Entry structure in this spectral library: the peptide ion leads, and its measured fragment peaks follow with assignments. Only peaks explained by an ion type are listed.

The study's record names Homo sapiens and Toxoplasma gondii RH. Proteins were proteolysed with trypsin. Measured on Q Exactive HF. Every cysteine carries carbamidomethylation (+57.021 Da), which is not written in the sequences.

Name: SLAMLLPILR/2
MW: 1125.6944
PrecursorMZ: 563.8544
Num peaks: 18
173.129 9 a2
175.119 3 y1
183.150 2 internal-LP-CO
201.124 8 b2
203.085 1 internal-AM
211.145 5 internal-LP
245.130 3 internal-ML
272.160 7 b3
288.202 2 y2
316.171 2 internal-LAM
324.229 7 internal-LLP
437.314 4 internal-LLPI
481.316 6 y4-NH3
498.340 29 y4
611.424 32 y5
724.509 45 y6
855.549 51 y7
926.586 100 y8
How sure: 99%

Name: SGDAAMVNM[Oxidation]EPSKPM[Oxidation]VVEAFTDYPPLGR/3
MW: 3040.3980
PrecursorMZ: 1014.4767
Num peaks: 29
260.088 6 b3
313.188 8 internal-PSK
331.125 4 b4
384.153 7 b5-H2O
402.163 12 b5
515.191 5 b6-H2O
533.204 10 b6
539.331 27 y5
632.270 6 b7
702.396 65 y6
817.424 16 y7
854.427 7 y15^2+
918.471 34 y8
978.517 15 y18-CH4SO^2+
1010.516 38 y18^2+
1065.537 44 y9
1136.576 44 y10
1173.580 38 y21-CH4SO^2+
1205.579 28 y21^2+
1223.110 26 y22-CH4SO^2+
1247.599 6 y11-H2O
1255.111 18 y22^2+
1265.619 59 y11
1288.628 19 y23-CH4SO^2+
1320.625 8 y23^2+
1364.695 34 y12
1463.757 17 y13
1643.847 100 y15-CH4SO
1707.843 64 y15
How sure: 99%

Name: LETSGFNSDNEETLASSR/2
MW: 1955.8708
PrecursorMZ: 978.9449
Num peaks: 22
215.140 3 a2
243.134 4 b2
262.151 2 y2
349.184 8 y3
420.221 12 y4
533.306 9 y5
634.355 18 y6
763.396 20 y7
892.439 19 y8
969.940 3 precursor-H2O^2+
988.462 7 y9-H2O
1006.480 50 y9
1103.505 6 y10-H2O
1121.509 47 y10
1190.527 10 y11-H2O
1208.542 85 y11
1305.563 31 y12-NH3
1322.584 100 y12
1469.651 37 y13
1526.677 61 y14
1613.705 35 y15
1714.741 26 y16
How sure: 99%